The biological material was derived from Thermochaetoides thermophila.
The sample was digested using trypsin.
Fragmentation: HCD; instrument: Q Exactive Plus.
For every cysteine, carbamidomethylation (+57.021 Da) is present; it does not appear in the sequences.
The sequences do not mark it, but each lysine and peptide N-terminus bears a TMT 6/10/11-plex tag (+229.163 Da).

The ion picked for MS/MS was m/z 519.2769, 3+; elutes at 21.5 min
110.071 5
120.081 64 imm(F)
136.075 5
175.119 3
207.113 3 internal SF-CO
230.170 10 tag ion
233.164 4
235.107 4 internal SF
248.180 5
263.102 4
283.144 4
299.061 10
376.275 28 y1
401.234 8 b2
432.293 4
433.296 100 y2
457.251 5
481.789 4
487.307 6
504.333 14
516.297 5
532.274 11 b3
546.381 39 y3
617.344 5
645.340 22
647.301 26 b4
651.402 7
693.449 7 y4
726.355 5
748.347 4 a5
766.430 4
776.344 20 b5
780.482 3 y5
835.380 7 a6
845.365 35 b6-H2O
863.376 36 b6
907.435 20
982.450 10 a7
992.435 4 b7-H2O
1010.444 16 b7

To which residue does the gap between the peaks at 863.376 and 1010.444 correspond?
The two peaks differ by 147.068; this matches phenylalanine (F), residue mass 147.068.

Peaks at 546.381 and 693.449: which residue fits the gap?
For a gap of 147.068, the match is phenylalanine (F), with residue mass 147.068.

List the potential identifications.
GNMDESFIGK (0.99)

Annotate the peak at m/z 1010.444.
m/z 1010.444 is b7: the first 7 residues (GNMDESF), charge 1+.

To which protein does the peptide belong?
Acetolactate synthase (CTHT_0031330, G0S4K5, Chaetomium thermophilum), residues 86 to 95.

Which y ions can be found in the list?
y1, y2, y3, y4 and y5.